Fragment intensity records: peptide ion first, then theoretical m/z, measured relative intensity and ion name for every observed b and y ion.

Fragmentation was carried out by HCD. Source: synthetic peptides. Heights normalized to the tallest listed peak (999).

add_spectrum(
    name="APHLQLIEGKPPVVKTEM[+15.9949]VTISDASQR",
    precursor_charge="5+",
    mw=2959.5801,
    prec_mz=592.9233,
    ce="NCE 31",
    mass=np.array([663.306, 461.247, 576.274, 390.210, 776.390, 660.383, 547.299, 641.369, 1087.626, 175.119, 773.467, 740.438, 592.977, 902.509, 662.368, 303.178, 919.530, 959.531, 695.391, 729.073, 877.437, 690.904, 306.156, 330.695, 840.435, 169.097, 419.240, 332.156, 544.317, 562.274, 388.698, 937.488, 613.356, 231.127, 274.153, 387.237, 625.328, 195.608, 451.758]),
    y=np.array([999, 615, 492, 388, 355, 255, 232, 155, 128, 109, 108, 107, 95, 89, 81, 80, 78, 77, 77, 75, 68, 66, 54, 51, 48, 48, 47, 43, 41, 37, 23, 22, 19, 17, 16, 15, 14, 13, 12]),
    ann=["y6", "y4", "y5", "y3", "y7", "b6", "b5", "b12++", "b10", "y1", "b7", "b14++", "y16+++", "b8", "b18+++", "y2", "b17++", "b9", "b19+++", "b20+++", "y8", "b13++", "b3", "b6++", "y15++", "b2", "b4", "y6++", "b10++", "y10++", "y7++", "y17++", "b17+++", "y4++", "b5++", "b7++", "y17+++", "y3++", "b8++"]
)

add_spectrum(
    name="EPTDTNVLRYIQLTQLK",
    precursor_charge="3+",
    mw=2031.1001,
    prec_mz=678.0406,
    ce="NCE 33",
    mass=np.array([795.472, 638.393, 744.948, 903.510, 852.986, 730.446, 260.197, 687.927, 489.303, 147.113, 602.387, 581.851, 388.255, 843.530, 1006.593, 227.103, 952.036]),
    y=np.array([999, 899, 878, 828, 764, 706, 528, 516, 514, 447, 440, 390, 211, 132, 127, 63, 21]),
    ann=["y13++", "y10++", "y12++", "y15++", "y14++", "y6", "y2", "y11++", "y4", "y1", "y5", "y9++", "y3", "y7", "y8", "b2", "y16++"]
)

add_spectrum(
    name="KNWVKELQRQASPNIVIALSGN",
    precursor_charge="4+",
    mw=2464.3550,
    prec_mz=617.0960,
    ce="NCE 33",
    mass=np.array([133.061, 896.995, 840.452, 946.529, 598.332, 560.637, 190.082, 277.114, 631.355, 1038.589, 898.515, 734.905, 1003.071, 390.198, 669.050, 691.389, 490.272, 528.293, 461.235, 522.623, 692.729, 243.145, 574.320, 656.388, 429.224, 784.431, 783.431, 785.430, 759.434, 513.790, 393.219]),
    y=np.array([999, 597, 594, 544, 513, 433, 433, 292, 207, 128, 84, 84, 75, 54, 38, 31, 28, 27, 22, 20, 19, 17, 16, 15, 12, 10, 10, 9, 7, 3, 3]),
    ann=["y1", "b15++", "b14++", "b16++", "b15+++", "b14+++", "y2", "y3", "b16+++", "b18++", "b7", "b12++", "b17++", "y4", "b17+++", "b11++", "b12+++", "b4", "y5", "b13+++", "b18+++", "b2", "y6", "b5", "b3", "y15++", "b13++", "b6", "b20+++", "b8++", "b6++"]
)

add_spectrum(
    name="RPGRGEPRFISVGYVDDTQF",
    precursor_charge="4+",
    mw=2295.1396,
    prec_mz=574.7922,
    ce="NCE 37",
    mass=np.array([634.659, 596.316, 524.951, 705.392, 470.597, 166.086, 786.923, 327.178, 557.974, 662.662, 893.971, 653.348, 451.590, 836.458, 951.484, 294.145, 418.567, 676.881, 254.161, 627.347, 453.754, 234.146, 389.556, 583.831, 527.289, 467.284, 311.183, 262.656]),
    y=np.array([999, 898, 786, 576, 516, 513, 424, 232, 219, 132, 91, 75, 58, 57, 55, 47, 45, 39, 29, 27, 21, 20, 16, 16, 14, 11, 9, 7]),
    ann=["b17+++", "b16+++", "b14+++", "b13++", "b13+++", "y1", "b14++", "b6++", "b15+++", "y17+++", "b16++", "b6", "b12+++", "b15++", "b17++", "y2", "b11+++", "b12++", "b2", "b11++", "b8++", "b4++", "b10+++", "b10++", "b9++", "b4", "b3", "b5++"]
)

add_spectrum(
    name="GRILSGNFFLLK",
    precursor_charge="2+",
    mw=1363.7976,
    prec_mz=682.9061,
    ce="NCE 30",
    mass=np.array([1105.615, 992.531, 260.197, 845.463, 147.113, 1218.699, 496.769, 423.235, 698.394, 373.281, 520.349, 553.311, 925.514, 214.130, 1151.682, 1038.598, 440.298, 349.701, 327.214]),
    y=np.array([999, 772, 607, 589, 583, 445, 241, 229, 181, 168, 105, 80, 79, 71, 61, 60, 30, 26, 22]),
    ann=["b10", "b9", "y2", "b8", "y1", "b11", "b9++", "b8++", "b7", "y3", "y4", "b10++", "y8", "b2", "y10", "y9", "b4", "b7++", "b3"]
)

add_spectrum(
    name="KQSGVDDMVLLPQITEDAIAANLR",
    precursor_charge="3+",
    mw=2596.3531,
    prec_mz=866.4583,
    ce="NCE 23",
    mass=np.array([706.366, 706.381, 1186.614, 1073.530, 1073.559, 762.908, 762.923, 544.320, 537.268, 843.468, 960.445, 473.283, 1411.754, 972.511, 657.404, 970.985, 593.810, 728.441, 402.246, 422.238, 480.726, 730.337, 175.119, 288.203, 813.432]),
    y=np.array([999, 999, 576, 386, 386, 177, 177, 159, 152, 146, 141, 139, 133, 110, 106, 82, 62, 53, 51, 36, 35, 34, 33, 30, 30]),
    ann=["b13++", "y13++", "b11", "b10", "y10", "b14++", "y14++", "y5", "b10++", "y8", "b9", "y4", "y13", "y9", "y6", "b18++", "b11++", "y7", "y3", "y8++", "b9++", "b7", "y1", "y2", "b15++"]
)

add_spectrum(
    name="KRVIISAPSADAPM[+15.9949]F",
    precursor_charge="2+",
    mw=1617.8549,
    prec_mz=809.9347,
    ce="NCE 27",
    mass=np.array([410.174, 1209.695, 1138.658, 768.509, 727.395, 481.212, 851.360, 610.440, 605.351, 653.878, 1023.631, 313.122, 569.833, 497.356, 697.472, 922.398, 1009.430, 952.594, 865.562, 596.238, 1122.514, 285.203, 384.272, 667.276, 166.086]),
    y=np.array([999, 659, 269, 225, 172, 159, 144, 89, 87, 83, 61, 54, 44, 39, 36, 26, 24, 21, 15, 15, 11, 9, 8, 7, 5]),
    ann=["y3", "b12", "b11", "b7", "b14++", "y4", "y8", "b5", "b12++", "b13++", "b10", "y2", "b11++", "b4", "b6", "y9", "y10", "b9", "b8", "y5", "y11", "b2", "b3", "y6", "y1"]
)

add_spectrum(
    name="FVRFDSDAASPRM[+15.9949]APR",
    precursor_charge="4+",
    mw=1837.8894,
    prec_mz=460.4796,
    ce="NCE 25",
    mass=np.array([451.237, 486.756, 531.591, 564.614, 544.269, 415.719, 434.203, 587.785, 333.174, 867.400, 372.203, 665.341, 247.144, 376.690, 469.722, 752.373, 403.245, 938.437, 324.840, 550.314, 645.299, 392.193, 272.172, 202.126, 277.482, 175.119, 718.833, 301.161, 275.660, 248.471, 548.757, 1009.474, 323.676]),
    y=np.array([999, 864, 802, 640, 485, 419, 241, 186, 166, 143, 133, 114, 90, 69, 61, 55, 38, 34, 31, 24, 23, 20, 19, 18, 18, 14, 11, 10, 9, 8, 5, 5, 3]),
    ann=["y8++", "y9++", "y14+++", "y15+++", "y10++", "y7++", "b7++", "y11++", "b5++", "b7", "y6++", "b5", "b2", "b6++", "b8++", "b6", "b3", "b8", "y9+++", "b4", "y12++", "y11+++", "y2", "b3++", "y7+++", "y1", "y13++", "y8+++", "b4++", "y6+++", "b10++", "b9", "y5++"]
)

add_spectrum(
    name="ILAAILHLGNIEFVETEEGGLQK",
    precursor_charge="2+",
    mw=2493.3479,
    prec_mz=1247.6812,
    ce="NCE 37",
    mass=np.array([369.250, 298.213, 482.334, 502.298, 732.477, 227.175, 631.341, 845.561, 861.431, 990.474, 275.171, 595.418, 445.277, 1016.625, 1129.709, 1258.752, 1365.653, 1236.611, 1405.820, 1649.802, 760.384, 388.255, 147.113, 1089.542, 1762.886, 629.880, 902.582, 1504.889, 1899.945]),
    y=np.array([999, 553, 518, 367, 343, 336, 222, 181, 160, 159, 158, 156, 155, 142, 101, 100, 93, 90, 84, 78, 73, 66, 63, 58, 56, 53, 48, 41, 35]),
    ann=["b4", "b3", "b5", "y5", "b7", "b2", "y6", "b8", "y8", "y9", "y2", "b6", "y4", "b10", "b11", "b12", "y12", "y11", "b13", "y15", "y7", "y3", "y1", "y10", "y16", "b12++", "b9", "b14", "y17"]
)

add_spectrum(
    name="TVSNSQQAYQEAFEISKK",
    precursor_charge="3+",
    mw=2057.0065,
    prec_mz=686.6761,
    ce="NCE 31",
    mass=np.array([929.453, 201.123, 951.515, 1313.674, 362.240, 1242.636, 822.472, 828.915, 147.113, 1079.573, 475.324, 751.435, 604.366, 885.936, 1441.732, 721.370, 785.399, 657.340, 275.208, 816.385, 621.822, 1107.506, 745.348, 617.289, 288.155, 540.290]),
    y=np.array([999, 659, 261, 256, 228, 219, 211, 207, 193, 185, 161, 151, 115, 104, 101, 100, 90, 73, 61, 55, 47, 45, 42, 37, 35, 33]),
    ann=["y16++", "b2", "y8", "y11", "y3", "y10", "y7", "y14++", "y1", "y9", "y4", "y6", "y5", "y15++", "y12", "y12++", "y13++", "y11++", "y2", "b8", "y10++", "b10", "b7", "b6", "b3", "y9++"]
)

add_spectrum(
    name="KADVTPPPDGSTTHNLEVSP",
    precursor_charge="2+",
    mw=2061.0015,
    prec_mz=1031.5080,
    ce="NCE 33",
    mass=np.array([515.282, 880.926, 759.863, 315.166, 816.405, 414.235, 930.460, 921.468, 200.139, 203.103, 1450.681, 612.335]),
    y=np.array([999, 923, 858, 546, 510, 380, 349, 269, 230, 205, 197, 196]),
    ann=["b5", "b17++", "b15++", "b3", "b16++", "b4", "b18++", "b9", "b2", "y2", "y14", "b6"]
)